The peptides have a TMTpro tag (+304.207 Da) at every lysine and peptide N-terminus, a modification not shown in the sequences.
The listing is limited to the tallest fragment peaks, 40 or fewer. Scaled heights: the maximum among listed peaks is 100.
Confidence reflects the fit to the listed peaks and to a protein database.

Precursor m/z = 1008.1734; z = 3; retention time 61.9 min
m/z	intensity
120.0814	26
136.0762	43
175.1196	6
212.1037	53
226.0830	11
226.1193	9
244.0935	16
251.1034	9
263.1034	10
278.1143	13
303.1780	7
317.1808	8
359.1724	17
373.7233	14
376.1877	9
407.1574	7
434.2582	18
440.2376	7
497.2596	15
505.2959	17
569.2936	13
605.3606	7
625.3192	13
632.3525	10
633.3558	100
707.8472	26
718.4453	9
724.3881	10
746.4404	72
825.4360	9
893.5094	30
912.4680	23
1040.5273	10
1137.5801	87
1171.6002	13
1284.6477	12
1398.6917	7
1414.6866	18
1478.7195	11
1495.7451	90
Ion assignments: 175.1196: y1 +R, 303.1780: y3 +AG, 440.2376: y4 +H, 497.2596: y5 +G, 625.3192: y6 +Q, 724.3881: y7 +V, 825.4360: y8 +T, 912.4680: y9 +S, 1040.5273: y10 +Q, 1137.5801: y11 +P, 569.2936: y11++, 1284.6477: y12 +F, 1398.6917: y13 +N, 1495.7451: y14 +P, 434.2582: b1 +E, 505.2959: b2 +A, 633.3558: b3 +Q, 746.4404: b4 +I, 893.5094: b5 +F, 1171.6002: b7 +DY, 1414.6866: b9 +NE, 1478.7195: y14-NH3, 605.3606: a3, 718.4453: a4, 212.1037: internal-PN, 226.0830: internal-NE-H2O, 226.1193: internal-PQ, 244.0935: internal-NE, 263.1034: internal-FD, 278.1143: internal-YN, 359.1724: internal-PNF, 376.1877: internal-IFD, 407.1574: internal-YNE, 120.0814: imm. F, 136.0762: imm. Y
Candidate peptides:
1) EAQIFDYNEIPNFPQSTVQGHAGR, probability 0.99
Modified residues: only the fixed ones | Formula: C128[13C]7H201N35[15N]2O42 | Monoisotopic mass: 3021.4905 Da | Error: +2.6 ppm | Explained intensity: 93% | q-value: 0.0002 | Measured neutral mass: 3021.498 Da | Order not fixed by the main ion series: D6-Y7, N8-E9, A22-G23

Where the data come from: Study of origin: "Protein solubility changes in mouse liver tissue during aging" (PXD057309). Sample from Mus musculus. Recorded for this sample: run type: fraction series; material: liver; fraction: 40. Digestion protease: trypsin. The instrument was Orbitrap Exploris 480, and the fragmentation method was HCD.